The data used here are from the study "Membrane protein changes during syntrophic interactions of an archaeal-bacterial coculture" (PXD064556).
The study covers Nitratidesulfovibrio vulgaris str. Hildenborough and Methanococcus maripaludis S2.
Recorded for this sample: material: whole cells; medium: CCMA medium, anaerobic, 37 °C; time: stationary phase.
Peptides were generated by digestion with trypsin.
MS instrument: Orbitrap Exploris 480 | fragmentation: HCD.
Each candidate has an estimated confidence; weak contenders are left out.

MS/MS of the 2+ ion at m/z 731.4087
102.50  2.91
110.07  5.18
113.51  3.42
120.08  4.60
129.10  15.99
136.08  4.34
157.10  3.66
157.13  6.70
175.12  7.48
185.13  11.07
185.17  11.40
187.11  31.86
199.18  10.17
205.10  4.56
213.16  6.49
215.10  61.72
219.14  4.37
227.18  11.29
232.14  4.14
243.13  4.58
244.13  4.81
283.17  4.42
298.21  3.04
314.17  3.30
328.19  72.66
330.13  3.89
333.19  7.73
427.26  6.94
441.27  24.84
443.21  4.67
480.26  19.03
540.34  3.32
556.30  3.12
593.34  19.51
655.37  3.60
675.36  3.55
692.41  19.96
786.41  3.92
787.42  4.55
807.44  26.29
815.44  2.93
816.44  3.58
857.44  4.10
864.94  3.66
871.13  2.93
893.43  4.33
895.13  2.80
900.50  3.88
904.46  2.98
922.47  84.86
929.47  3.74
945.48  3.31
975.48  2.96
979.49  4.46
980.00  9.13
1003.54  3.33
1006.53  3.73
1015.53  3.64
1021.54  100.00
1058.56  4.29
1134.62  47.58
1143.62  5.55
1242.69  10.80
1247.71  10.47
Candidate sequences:
  DVLLVDDVLFTGR, probability 99%
Modifications: none
Monoisotopic mass: 1460.7875 Da
Precursor error: +10.5 ppm
Matched intensity: 76%
Bond coverage: 11 of 12
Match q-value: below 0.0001
Protein match: Bifunctional protein PyrR (pyrR, Q72CA0)
Observed mass: 1460.803 Da
Residues the ladder does not order: D1-V2
Marked peaks:
120.08: immonium F
175.12: y1
185.17: int(VL-28)
187.11: a2
199.18: int(LL-28)
213.16: int(VL)
215.10: b2
227.18: int(LL)
232.14: y2
328.19: b3
330.13: int(VDD)
333.19: y3
441.27: b4
443.21: int(LVDD)
480.26: y4
540.34: b5
593.34: y5
655.37: b6
692.41: y6
807.44: y7
904.46: y8-18
922.47: y8
1021.54: y9
1134.62: y10
1247.71: y11